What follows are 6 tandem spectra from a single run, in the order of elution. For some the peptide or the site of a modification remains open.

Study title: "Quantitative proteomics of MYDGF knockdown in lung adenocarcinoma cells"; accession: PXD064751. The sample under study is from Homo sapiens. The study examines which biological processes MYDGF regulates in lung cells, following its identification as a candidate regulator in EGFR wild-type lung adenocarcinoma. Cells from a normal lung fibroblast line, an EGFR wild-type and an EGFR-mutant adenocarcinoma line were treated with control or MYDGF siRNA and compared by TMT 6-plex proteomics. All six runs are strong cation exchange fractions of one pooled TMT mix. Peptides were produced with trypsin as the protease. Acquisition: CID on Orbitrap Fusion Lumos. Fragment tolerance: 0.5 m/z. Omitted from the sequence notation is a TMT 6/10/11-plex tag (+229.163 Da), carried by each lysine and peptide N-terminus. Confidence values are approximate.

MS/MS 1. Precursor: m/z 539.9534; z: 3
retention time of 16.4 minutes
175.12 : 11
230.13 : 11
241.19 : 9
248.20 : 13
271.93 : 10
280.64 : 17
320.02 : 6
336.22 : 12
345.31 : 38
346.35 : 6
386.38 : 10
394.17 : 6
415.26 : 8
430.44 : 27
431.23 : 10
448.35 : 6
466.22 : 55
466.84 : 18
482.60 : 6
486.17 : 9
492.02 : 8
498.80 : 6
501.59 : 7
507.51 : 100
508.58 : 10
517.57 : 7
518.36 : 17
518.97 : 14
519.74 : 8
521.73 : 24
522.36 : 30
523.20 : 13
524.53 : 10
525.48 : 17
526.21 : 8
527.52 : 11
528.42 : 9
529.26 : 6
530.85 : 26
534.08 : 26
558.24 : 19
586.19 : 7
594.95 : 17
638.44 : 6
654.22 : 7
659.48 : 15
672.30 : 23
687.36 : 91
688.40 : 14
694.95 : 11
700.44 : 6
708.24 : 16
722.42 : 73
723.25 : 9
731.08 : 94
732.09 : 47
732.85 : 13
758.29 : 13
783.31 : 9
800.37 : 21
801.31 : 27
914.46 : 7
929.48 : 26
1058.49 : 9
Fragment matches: 175.12 = y1, 280.64 = y4 2+, 345.31 = y5 2+, 415.26 = y3-NH3, 430.44 = b2, 466.22 = y7 2+, 530.85 = y8 2+, 534.08 = precursor-H2O 3+, 558.24 = b3, 594.95 = y9 2+, 659.48 = y10 2+, 687.36 = b4, 688.40 = b4 isotope, 722.42 = b10 2+, 800.37 = b5, 914.46 = y7-NH3, 929.48 = b6, 1058.49 = b7
Peptide call: AQ[Deamidated]QELEEQTRR [probable]; AQQ[Deamidated]ELEEQTRR [unlikely]
Matched intensity: 41%; Source protein: Moesin (MSN, P26038); Species: Homo sapiens; Precursor neutral mass: 1616.838 Da; Stretches of unproven order: Q8-R10

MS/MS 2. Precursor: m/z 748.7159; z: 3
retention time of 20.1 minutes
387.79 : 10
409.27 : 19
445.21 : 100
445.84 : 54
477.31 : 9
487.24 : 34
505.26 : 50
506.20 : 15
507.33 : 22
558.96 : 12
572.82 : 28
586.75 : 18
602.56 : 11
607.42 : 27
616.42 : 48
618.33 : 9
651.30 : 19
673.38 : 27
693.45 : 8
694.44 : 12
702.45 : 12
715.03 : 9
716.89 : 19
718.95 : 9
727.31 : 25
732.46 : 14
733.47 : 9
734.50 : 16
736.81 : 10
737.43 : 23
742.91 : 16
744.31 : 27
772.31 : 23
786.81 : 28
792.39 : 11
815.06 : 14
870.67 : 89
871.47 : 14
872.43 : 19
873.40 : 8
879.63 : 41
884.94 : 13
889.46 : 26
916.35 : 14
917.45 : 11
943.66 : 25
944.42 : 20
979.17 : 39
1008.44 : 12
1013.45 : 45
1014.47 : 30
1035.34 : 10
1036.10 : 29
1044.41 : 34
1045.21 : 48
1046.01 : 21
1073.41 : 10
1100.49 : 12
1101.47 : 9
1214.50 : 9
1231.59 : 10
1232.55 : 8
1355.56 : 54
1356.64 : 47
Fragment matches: 387.79 = b4 2+, 445.21 = b5 2+, 477.31 = a2, 487.24 = y4, 505.26 = b2, 506.20 = b2 isotope, 507.33 = y10 2+, 572.82 = b8 2+, 586.75 = y12 2+, 607.42 = b9-H2O 2+, 616.42 = b9 2+ or y5, 618.33 = b3, 673.38 = y6, 693.45 = b11 2+, 744.31 = y7, 815.06 = b14 2+, 870.67 = y17 2+, 872.43 = b5-NH3, 873.40 = b5-NH3 isotope, 879.63 = b15 2+, 889.46 = b5, 916.35 = y9, 917.45 = y9 isotope, 943.66 = b16 2+, 979.17 = b17 2+, 1013.45 = y10, 1014.47 = y10 isotope, 1100.49 = y11, 1101.47 = y11 isotope, 1231.59 = b9, 1232.55 = b9 isotope, 1355.56 = y14, 1356.64 = y14 isotope
Peptide call: GW[Dioxidation]LRDPSASPGDAGEQAIR [probable]
Matched intensity: 62%; Source protein: Vinculin (VCL, P18206); Species: Homo sapiens; Precursor neutral mass: 2243.126 Da; Stretches of unproven order: G1-W2, P6-S7, I18-R19

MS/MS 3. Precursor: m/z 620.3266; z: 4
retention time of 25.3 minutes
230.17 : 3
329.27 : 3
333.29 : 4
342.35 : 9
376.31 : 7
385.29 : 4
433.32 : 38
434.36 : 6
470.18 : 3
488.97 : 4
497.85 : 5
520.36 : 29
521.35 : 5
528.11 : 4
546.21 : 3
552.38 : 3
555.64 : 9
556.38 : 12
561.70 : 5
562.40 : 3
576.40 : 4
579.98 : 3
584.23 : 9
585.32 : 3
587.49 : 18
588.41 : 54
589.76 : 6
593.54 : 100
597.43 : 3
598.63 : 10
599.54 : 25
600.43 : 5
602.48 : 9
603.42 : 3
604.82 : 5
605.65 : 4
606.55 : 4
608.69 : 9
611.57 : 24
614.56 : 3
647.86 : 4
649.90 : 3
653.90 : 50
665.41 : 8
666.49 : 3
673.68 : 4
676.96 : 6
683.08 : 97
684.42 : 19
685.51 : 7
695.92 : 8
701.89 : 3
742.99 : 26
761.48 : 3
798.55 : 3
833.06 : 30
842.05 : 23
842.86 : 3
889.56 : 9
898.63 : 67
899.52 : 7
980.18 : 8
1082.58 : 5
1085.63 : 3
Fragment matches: 342.35 = y4 2+, 376.31 = y1, 433.32 = y2, 434.36 = y2 isotope, 520.36 = y3, 521.35 = y3 isotope, 649.90 = b10 2+, 665.41 = y4-H2O, 666.49 = y4-H2O isotope, 742.99 = b12 2+, 833.06 = b14-H2O 2+, 842.05 = b14 2+, 889.56 = b15-H2O 2+, 898.63 = b15 2+, 980.18 = b16 2+
Peptide call: THSVN[Deamidated]GITEEADPTIYSGK [likely]
Precursor neutral mass: 2477.277 Da

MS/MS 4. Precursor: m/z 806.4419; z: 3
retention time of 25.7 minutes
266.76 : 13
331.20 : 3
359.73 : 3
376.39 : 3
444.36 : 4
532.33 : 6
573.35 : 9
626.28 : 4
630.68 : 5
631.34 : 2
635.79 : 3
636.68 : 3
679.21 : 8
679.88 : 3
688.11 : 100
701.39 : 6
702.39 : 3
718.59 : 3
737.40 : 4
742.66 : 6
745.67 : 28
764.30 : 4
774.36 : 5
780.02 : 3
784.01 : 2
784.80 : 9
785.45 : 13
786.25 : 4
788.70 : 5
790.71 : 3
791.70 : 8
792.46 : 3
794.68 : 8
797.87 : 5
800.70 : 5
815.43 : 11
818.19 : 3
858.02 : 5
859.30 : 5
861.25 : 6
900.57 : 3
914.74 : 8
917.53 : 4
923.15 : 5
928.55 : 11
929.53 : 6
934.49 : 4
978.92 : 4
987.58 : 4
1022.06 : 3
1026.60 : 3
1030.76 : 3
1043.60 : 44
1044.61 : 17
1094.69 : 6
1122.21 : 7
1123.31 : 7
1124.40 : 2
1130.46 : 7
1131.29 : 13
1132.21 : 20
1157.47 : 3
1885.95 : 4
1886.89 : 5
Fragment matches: 266.76 = y2 2+, 331.20 = b1, 359.73 = y4 2+, 376.39 = y1, 444.36 = b2, 532.33 = y2, 573.35 = b3, 631.34 = y9 2+, 635.79 = b9 2+, 688.11 = y10 2+, 718.59 = y4, 745.67 = y11 2+, 815.43 = b5, 900.57 = a6, 917.53 = y6-NH3, 923.15 = y14 2+, 928.55 = b6, 929.53 = b6 isotope, 934.49 = y6, 987.58 = y15 2+, 1026.60 = b7-NH3, 1043.60 = b7, 1044.61 = b7 isotope, 1157.47 = b8, 1885.95 = b15, 1886.89 = b15 isotope
Peptide call: TIEQNIN[Deamidated]NLNVSEADRK [confident]
Matched intensity: 58%; Source protein: Condensin complex subunit 2 (NCAPH, Q15003); Species: Homo sapiens; Precursor neutral mass: 2416.304 Da; Stretches of unproven order: Q4-N5, N10-V11, S12-E13, A14-D15

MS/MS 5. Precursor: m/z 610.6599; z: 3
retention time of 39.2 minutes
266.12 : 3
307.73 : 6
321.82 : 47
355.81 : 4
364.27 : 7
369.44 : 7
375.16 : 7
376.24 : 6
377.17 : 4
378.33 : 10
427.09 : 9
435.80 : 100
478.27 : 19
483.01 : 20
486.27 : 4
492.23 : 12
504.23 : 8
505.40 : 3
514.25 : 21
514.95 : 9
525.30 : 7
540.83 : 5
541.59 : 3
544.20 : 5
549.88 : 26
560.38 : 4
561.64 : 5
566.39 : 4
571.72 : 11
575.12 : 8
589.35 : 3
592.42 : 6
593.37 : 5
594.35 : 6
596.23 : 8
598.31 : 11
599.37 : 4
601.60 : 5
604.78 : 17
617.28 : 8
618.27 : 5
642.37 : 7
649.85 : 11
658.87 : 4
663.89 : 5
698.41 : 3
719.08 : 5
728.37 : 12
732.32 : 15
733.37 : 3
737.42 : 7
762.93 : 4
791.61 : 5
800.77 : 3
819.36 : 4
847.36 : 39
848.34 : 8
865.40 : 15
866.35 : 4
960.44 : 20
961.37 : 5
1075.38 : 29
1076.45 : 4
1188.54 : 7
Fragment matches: 321.82 = b3 2+, 375.16 = y3, 378.33 = b4 2+, 435.80 = b5 2+, 492.23 = b6 2+, 504.23 = y4, 505.40 = y4 isotope, 514.25 = b2, 549.88 = b7 2+, 598.31 = b8-H2O 2+, 604.78 = precursor-H2O 3+, 617.28 = y5, 642.37 = b3, 649.85 = y11-H2O 2+, 658.87 = y11 2+, 663.89 = b9 2+, 728.37 = b10 2+, 732.32 = y6, 733.37 = y6 isotope, 737.42 = b4-H2O, 847.36 = y7, 848.34 = y7 isotope, 960.44 = y8, 961.37 = y8 isotope, 1075.38 = y9, 1076.45 = y9 isotope, 1188.54 = y10
Peptide call: FHQLDIDDLQ[Deamidated]SIR [confident]
Matched intensity: 65%; Precursor neutral mass: 1828.958 Da; Stretches of unproven order: F1-H2, S11-R13

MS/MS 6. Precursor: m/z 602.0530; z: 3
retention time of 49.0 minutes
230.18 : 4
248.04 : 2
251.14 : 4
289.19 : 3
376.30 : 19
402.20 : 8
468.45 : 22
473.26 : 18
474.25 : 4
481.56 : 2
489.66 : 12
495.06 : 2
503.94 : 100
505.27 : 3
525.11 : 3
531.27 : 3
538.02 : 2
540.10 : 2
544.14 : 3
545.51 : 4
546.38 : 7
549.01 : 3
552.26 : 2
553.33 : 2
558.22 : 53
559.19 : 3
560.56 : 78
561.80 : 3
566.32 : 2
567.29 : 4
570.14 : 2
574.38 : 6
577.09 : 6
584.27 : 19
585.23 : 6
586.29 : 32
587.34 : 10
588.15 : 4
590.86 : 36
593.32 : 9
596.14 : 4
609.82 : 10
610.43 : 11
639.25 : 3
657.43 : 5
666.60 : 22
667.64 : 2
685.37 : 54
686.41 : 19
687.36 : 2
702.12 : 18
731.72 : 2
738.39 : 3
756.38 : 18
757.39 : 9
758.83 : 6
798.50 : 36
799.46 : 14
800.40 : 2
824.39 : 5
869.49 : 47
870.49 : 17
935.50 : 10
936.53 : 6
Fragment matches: 289.19 = y3, 402.20 = y4, 468.45 = y9 2+, 473.26 = y5, 474.25 = y5 isotope, 503.94 = b8 2+, 558.22 = b14 3+, 560.56 = b9 2+, 574.38 = y11 2+, 586.29 = y6, 587.34 = y6 isotope, 609.82 = b10 2+, 666.60 = b11 2+, 685.37 = y7, 686.41 = y7 isotope, 702.12 = b12 2+, 738.39 = b6-H2O, 756.38 = b6, 757.39 = b6 isotope, 798.50 = y8, 799.46 = y8 isotope, 869.49 = b7, 870.49 = b7 isotope, 935.50 = y9, 936.53 = y9 isotope
Peptide call: ILGGSVLHLVLALRGG [confident]
Matched intensity: 74%; Source protein: Ubiquitin-like protein NEDD8 (NEDD8, Q15843); Species: Homo sapiens; Precursor neutral mass: 1803.137 Da; Stretches of unproven order: I1-S5